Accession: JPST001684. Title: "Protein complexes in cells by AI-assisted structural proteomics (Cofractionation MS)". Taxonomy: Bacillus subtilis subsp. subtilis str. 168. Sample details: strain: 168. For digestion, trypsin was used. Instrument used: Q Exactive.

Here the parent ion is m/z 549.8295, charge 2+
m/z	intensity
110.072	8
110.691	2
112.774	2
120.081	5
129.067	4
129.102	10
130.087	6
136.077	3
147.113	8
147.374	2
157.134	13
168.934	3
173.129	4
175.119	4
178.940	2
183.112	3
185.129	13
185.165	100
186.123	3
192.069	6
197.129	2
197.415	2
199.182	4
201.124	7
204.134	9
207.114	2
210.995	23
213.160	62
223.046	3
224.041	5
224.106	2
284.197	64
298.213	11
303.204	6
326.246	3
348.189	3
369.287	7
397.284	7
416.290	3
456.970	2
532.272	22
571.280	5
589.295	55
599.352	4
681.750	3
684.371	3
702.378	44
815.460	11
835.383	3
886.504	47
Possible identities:
#1 VIAILGPSGSGK: 0.99
Mods: none
Chemical formula: C49H87N13O15
Error: -0.0 ppm
Bond coverage: 8 of 11
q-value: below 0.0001
Protein's organism: Bacillus subtilis
Precursor neutral mass: 1097.644 Da
Peak identities: 147.113 -> y1, 204.134 -> y2, 348.189 -> y4, 532.272 -> y6, 589.295 -> y7, 702.378 -> y8, 815.460 -> y9, 886.504 -> y10, 213.160 -> b2, 284.197 -> b3, 397.284 -> b4, 129.102 -> y1-H2O, 130.087 -> y1-NH3, 186.123 -> y2-H2O, 571.280 -> y7-H2O, 684.371 -> y8-H2O, 185.165 -> a2, 369.287 -> a4, 157.134 -> int(IA-CO), 185.129 -> int(IA), 298.213 -> int(IAI)